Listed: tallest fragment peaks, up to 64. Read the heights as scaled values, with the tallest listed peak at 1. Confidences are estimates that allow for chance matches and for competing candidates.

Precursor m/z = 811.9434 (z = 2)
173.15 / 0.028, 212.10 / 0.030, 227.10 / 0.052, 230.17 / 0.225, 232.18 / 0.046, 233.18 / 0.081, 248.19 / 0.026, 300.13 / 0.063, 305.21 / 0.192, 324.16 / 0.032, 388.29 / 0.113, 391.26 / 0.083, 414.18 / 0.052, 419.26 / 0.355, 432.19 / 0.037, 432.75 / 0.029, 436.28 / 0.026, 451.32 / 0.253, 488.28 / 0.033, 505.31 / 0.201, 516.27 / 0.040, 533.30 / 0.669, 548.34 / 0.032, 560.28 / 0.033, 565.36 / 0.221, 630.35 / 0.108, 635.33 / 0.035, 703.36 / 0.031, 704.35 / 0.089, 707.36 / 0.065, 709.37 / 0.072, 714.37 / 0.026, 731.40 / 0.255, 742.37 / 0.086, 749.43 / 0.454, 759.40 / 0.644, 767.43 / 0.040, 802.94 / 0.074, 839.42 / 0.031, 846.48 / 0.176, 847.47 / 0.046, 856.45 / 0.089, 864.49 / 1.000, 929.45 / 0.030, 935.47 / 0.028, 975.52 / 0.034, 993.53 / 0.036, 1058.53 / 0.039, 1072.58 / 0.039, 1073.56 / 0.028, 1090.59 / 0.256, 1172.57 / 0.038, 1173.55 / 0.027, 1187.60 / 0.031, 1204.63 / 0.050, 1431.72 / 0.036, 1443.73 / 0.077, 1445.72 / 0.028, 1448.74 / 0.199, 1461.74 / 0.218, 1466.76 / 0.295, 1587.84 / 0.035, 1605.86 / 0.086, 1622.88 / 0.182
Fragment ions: 451.32: y1 +K[TMTpro], 565.36: y2 +N, 767.43: y3 +W[Oxidation], 864.49: y4 +P, 432.75: y4²⁺, 993.53: y5 +E, 1090.59: y6 +P, 1204.63: y7 +N, 419.26: b1 +[TMTpro]-N, 533.30: b2 +N, 630.35: b3 +P, 759.40: b4 +E, 856.45: b5 +P, 1058.53: b6 +W[Oxidation], 1172.57: b7 +N, 548.34: y2-NH3, 749.43: y3-H2O, 846.48: y4-H2O, 847.47: y4-NH3, 975.52: y5-H2O, 1072.58: y6-H2O, 1073.56: y6-NH3, 1187.60: y7-NH3, 516.27: b2-NH3, 742.37: b4-NH3, 839.42: b5-NH3, 391.26: a1, 505.31: a2, 731.40: a4, 802.94: precursor-H2O²⁺, 1622.88: precursor, 212.10: internal-NP, 227.10: internal-PE, 300.13: internal-PW[Oxidation], 324.16: internal-PEP, 414.18: internal-PW[Oxidation]N, 305.21: tag ion
Candidates, best first:
* [TMTpro]-NNPEPW[Oxidation]NK[TMTpro], 90%
Calculated mass: 1621.8710 Da
Mass error: +0.8 ppm
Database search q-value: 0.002
Protein match: Cytochrome c oxidase subunit NDUFA4 (NDUFA4, O00483)
Protein's organism: Homo sapiens
Neutral mass: 1621.872 Da

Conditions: Biological source: Homo sapiens. Digestion of the proteins employed trypsin. Which instrument? Q Exactive HF-X. These are deconvoluted peaks, so an ion of higher charge, the precursor included, can appear at its 1+ m/z.